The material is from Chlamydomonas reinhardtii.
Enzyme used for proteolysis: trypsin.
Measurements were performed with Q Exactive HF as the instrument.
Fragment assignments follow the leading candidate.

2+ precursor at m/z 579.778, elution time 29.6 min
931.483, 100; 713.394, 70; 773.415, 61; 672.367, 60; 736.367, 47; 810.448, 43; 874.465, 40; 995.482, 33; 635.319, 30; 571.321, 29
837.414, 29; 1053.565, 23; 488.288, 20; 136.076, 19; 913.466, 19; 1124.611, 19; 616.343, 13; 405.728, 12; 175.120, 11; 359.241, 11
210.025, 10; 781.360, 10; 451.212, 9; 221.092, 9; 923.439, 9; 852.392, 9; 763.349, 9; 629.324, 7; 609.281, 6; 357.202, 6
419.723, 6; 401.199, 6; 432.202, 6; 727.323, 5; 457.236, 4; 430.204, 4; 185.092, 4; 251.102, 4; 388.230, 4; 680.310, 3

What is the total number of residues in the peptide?
10 residues.

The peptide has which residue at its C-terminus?
Arginine, R.

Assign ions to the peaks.
y1 +R (175.120) | y3 +AL (359.241) | y4 +E (488.288) | y5 +M(ox) (635.319) | y6 +T (736.367) | y7 +T (837.414) | y9 +GT (995.482) | b2 +YG (221.092) | y5-CH4SO (571.321) | y6-CH4SO (672.367) | y7-CH4SO (773.415) | y8-CH4SO (874.465) | y9-CH4SO (931.483) | imm. Y (136.076)

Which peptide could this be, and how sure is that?
YGTTTM(ox)EALR
Match confidence: very high